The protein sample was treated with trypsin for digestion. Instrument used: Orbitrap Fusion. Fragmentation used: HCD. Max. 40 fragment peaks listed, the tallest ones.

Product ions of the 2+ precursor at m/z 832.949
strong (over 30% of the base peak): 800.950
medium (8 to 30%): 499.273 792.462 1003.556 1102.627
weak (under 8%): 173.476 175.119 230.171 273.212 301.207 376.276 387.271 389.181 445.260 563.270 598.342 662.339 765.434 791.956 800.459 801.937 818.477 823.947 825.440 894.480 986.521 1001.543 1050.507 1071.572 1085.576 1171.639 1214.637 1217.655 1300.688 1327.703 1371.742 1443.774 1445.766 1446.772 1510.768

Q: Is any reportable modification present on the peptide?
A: Yes, a TMT 6/10/11-plex tag on the N-terminus and oxidation on M2.

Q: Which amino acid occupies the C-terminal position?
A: The residue is arginine (R).

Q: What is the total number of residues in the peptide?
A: 12 amino acid residues.

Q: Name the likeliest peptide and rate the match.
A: [TMT6plex]-AM[Oxidation]DVPYQVELVR (confidence 99%)

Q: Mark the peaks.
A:
175.119 → y1
230.171 → cleaved tag
273.212 → a1
301.207 → b1
387.271 → y3
389.181 → int(PYQ)
499.273 → b3-CH4SO
563.270 → b3
598.342 → b4-CH4SO
662.339 → b4
800.950 → prec-CH4SO²⁺
823.947 → prec-H2O²⁺
986.521 → b7-CH4SO
1003.556 → y8
1050.507 → b7
1085.576 → b8-CH4SO
1102.627 → y9
1217.655 → y10
1300.688 → y11-CH4SO
1327.703 → b10-CH4SO

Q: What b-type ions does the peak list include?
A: b1, b3, b4 and b7.

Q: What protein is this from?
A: UspA domain-containing protein (CHLRE_12g542350v5, A8IXZ2), residues 89 to 100.

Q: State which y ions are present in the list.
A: y1, y3, y8, y9 and y10.